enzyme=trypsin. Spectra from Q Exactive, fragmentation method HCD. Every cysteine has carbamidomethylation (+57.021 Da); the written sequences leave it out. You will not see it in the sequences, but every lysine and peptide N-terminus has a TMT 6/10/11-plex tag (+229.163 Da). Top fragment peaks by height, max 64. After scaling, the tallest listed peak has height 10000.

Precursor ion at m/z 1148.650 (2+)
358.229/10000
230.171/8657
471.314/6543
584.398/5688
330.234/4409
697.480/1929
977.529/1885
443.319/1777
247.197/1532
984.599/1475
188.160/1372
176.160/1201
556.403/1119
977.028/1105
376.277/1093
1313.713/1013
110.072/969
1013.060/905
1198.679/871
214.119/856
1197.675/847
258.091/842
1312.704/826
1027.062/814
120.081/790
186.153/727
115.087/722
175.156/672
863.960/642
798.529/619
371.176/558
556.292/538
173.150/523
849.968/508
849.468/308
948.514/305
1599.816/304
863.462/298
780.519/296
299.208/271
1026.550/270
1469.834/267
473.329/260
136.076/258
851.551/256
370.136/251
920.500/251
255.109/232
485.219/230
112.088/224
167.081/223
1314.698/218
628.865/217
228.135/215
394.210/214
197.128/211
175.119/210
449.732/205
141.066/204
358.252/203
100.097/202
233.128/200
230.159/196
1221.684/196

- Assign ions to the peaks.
  112.088: immonium R-NH3
214.119: internal VN
228.135: internal IGG
230.171: whole tag
258.091: internal PC
330.234: a1
358.229: b1
371.176: internal PCI
443.319: a2
471.314: b2
485.219: internal NPCI
556.403: a3
584.398: b3
697.480: b4
780.519: b5-H2O
798.529: b5
851.551: b6-H2O
863.462: b13 2+
948.514: b15 2+
977.028: b16 2+
977.529: b16 2+ 13C
984.599: b7
1026.550: b17 2+
1197.675: y11
1198.679: y11 13C
1312.704: y12
1313.713: y12 13C
1599.816: y15

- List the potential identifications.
  QLLLTADDRVNPCIGGVIL
Confidence: 0.98

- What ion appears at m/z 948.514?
  m/z 948.514 is assigned as b15 2+, that is, the first 15 residues (QLLLTADDRVNPCIG), charge 2+.

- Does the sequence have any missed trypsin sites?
  1 altogether: after R9.

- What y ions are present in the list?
  y11, y12 and y15.